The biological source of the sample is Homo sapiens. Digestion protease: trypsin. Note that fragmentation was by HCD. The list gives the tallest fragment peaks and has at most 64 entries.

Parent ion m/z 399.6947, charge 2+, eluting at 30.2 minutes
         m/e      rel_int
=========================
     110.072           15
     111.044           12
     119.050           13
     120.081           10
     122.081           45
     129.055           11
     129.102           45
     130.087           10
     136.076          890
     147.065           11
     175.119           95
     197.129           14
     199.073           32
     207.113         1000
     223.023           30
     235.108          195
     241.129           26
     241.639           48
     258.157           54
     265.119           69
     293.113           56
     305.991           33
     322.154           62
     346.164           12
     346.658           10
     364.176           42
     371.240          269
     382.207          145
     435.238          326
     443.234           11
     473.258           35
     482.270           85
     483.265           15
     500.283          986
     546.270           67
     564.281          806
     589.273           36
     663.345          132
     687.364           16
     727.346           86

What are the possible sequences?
{"AYEIM(+15.99)R": 0.99}

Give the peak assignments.
immonium Y 136.08
y1 175.12
a2 207.11
b2 235.11
y2-CH4SO 258.16
int(YE-CO) 265.12
int(YE) 293.11
y2 322.15
y5++ 364.18
y3-CH4SO 371.24
y3 435.24
y4-CH4SO 500.28
y4-H2O 546.27
y4 564.28
y5-CH4SO 663.35
y5 727.35

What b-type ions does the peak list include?
b2.

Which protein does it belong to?
Dolichyl-diphosphooligosaccharide--protein glycosyltransferase subunit STT3A (STT3A, P46977), residues 566 to 571.

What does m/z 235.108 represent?
The peak at m/z 235.108 is assigned to b2, which represents the first 2 residues (AY), charge 1+.